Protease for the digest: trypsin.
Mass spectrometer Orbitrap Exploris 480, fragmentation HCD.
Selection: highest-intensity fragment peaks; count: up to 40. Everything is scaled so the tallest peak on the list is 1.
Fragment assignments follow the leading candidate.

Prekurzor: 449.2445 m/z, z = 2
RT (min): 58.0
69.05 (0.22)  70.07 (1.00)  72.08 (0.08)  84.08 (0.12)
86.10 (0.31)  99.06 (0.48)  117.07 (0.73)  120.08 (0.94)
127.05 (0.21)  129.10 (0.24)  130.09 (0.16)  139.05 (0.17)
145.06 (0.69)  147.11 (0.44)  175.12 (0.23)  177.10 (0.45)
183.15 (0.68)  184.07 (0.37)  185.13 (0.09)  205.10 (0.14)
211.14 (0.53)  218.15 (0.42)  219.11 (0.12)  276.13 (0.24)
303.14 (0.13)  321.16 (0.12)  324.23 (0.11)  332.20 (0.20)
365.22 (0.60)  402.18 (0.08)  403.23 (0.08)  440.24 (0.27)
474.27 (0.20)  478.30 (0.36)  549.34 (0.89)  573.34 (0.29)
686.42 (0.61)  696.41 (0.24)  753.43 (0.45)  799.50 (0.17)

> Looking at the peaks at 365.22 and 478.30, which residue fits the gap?
Subtraction gives 113.08, which matches the residue mass of leucine or isoleucine (L/I) (113.08).

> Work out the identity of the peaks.
y1+ +K at 147.11, y2+ +A at 218.15, y3+ +F at 365.22, y4+ +I at 478.30, y5+ +A at 549.34, y6+ +F at 696.41, y7+ +G at 753.43, b2+ +GS at 145.06, y1-H2O+ at 129.10, y1-NH3+ at 130.09, b2-H2O+ at 127.05, b3-H2O+ at 184.07, b5-H2O+ at 402.18, a2+ at 117.07, precursor-H2O++ at 440.24, int GF-CO at 177.10, int AI at 185.13, int GF at 205.10, int FA at 219.11, int GFA at 276.13, int FAI at 332.20, int AIFA at 403.23, immonium K-NH3 at 84.08, immonium L/I at 86.10, immonium F at 120.08

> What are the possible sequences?
1) GSGFAIFAK (0.99)

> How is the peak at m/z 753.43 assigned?
What appears at m/z 753.43 is y7+, namely the last 7 residues (GFAIFAK), charge 1+.

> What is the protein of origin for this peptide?
Aspartate--tRNA(Asp/Asn) ligase (aspS, A1B431), residues 308 to 316.

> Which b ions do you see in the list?
b2.

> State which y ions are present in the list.
y1, y2, y3, y4, y5, y6 and y7.